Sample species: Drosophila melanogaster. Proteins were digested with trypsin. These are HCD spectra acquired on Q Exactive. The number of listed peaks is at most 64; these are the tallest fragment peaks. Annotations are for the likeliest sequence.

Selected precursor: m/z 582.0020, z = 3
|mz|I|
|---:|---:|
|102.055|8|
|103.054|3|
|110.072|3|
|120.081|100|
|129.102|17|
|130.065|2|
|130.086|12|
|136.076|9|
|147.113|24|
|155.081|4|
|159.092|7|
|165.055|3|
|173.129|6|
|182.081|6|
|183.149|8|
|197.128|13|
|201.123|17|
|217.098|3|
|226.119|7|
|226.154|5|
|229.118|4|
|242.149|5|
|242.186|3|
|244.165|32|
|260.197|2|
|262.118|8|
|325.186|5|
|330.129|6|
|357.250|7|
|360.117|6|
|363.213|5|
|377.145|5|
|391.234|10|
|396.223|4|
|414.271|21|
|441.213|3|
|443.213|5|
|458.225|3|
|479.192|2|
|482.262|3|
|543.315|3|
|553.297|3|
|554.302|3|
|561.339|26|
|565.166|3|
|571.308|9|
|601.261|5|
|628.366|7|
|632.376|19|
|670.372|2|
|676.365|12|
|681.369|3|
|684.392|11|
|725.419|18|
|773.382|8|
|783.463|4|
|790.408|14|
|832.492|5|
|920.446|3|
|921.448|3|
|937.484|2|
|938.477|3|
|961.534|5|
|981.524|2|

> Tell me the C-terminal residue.
Lysine (K)

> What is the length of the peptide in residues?
Its length is 16 residues.

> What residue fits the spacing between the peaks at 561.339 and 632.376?
The two peaks differ by 71.037; this matches alanine (A), residue mass 71.037.

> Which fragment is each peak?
{"120.081": "immonium F", "244.165": "y2", "561.339": "y5", "147.113": "y1", "632.376": "y6", "129.102": "y1-H2O", "201.123": "internal SI", "130.086": "y1-NH3", "684.392": "b6", "391.234": "y3", "571.308": "b5", "102.055": "immonium E", "628.366": "y12-NH3++", "173.129": "internal SI-CO", "330.129": "internal DDV", "832.492": "y8", "226.154": "y2-H2O", "242.149": "internal IAG", "961.534": "y9", "443.213": "internal DDVL", "783.463": "b7", "229.118": "internal VE", "543.315": "a5", "458.225": "internal KDDV", "242.186": "b2", "553.297": "b5-H2O", "981.524": "b9-H2O"}

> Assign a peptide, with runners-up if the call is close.
LKDDVLVESIAGLFPK (confidence 0.99)

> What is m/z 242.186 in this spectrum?
The m/z 242.186 peak is b2, meaning the first 2 residues (LK), charge 1+.

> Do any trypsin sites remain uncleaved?
The enzyme failed to cut after K2, giving a count of 1.

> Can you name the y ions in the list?
y1, y2, y3, y5, y6, y8 and y9.